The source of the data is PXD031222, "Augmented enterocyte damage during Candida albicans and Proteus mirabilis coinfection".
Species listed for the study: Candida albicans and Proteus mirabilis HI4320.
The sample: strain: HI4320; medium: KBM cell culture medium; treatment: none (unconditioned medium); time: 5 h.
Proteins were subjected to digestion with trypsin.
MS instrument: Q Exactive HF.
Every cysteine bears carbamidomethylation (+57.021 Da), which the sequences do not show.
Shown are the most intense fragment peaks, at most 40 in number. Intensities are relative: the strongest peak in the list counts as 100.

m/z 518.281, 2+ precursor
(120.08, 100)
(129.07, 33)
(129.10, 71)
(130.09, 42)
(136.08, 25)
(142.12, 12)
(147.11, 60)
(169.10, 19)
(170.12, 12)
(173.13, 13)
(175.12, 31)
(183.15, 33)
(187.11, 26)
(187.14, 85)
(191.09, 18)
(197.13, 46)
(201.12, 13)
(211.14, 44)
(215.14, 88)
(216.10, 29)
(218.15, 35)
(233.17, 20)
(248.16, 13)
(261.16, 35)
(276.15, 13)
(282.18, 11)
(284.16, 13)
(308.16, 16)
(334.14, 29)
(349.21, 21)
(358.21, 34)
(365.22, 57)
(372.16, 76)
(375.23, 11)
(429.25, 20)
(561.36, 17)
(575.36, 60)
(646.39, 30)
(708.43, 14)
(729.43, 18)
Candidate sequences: {"EIM(ox)APLFAK": "99%"}
Elemental formula: C48H78N10O13S | Theoretical neutral mass: 1034.5471 Da | Intensity explained: 65% | Cleavages seen: 5 of 8 | Observed mass: 1034.547 Da
Peak annotations: immonium F (120.08) | y1-H2O (129.10) | y1-NH3 (130.09) | y1 (147.11) | int(AP) (169.10) | int(PL-CO) (183.15) | y2-NH3 (201.12) | int(PL) (211.14) | a2 (215.14) | y2 (218.15) | int(LF-CO) (233.17) | int(LF) (261.16) | int(APL) (282.18) | int(PLF) (358.21) | y3 (365.22) | b3-H2O (372.16) | int(APLF) (429.25) | y5 (575.36) | y6 (646.39) | y7-CH4SO (729.43)